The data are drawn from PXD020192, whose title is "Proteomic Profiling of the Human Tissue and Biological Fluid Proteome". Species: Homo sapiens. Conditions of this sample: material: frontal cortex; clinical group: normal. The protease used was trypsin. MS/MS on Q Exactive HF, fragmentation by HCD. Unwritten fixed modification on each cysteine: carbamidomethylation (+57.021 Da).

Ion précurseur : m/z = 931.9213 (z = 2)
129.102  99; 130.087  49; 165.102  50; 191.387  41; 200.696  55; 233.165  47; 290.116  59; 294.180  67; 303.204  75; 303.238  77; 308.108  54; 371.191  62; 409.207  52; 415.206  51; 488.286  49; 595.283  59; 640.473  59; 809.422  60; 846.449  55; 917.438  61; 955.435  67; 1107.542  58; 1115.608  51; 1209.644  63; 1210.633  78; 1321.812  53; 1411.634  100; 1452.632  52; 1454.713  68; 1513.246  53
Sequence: FCTTGIDGAMTIWDFK
P(correct): 0.90
Runners-up: none close
Modified residues: only the fixed ones
Formula: C84H123N19O25S2
Explained intensity: 28%
Cleavages seen: 6 of 15
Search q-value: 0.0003
Protein: Actin-related protein 2/3 complex subunit 1A (ARPC1A, Q92747)
Protein's organism: Homo sapiens
Measured neutral mass: 1861.828 Da
Peaks accounted for: 129.102 [y1-H2O], 130.087 [y1-NH3], 294.180 [y2], 308.108 [b2], 409.207 [y3], 595.283 [y4], 809.422 [y6], 1454.713 [y13]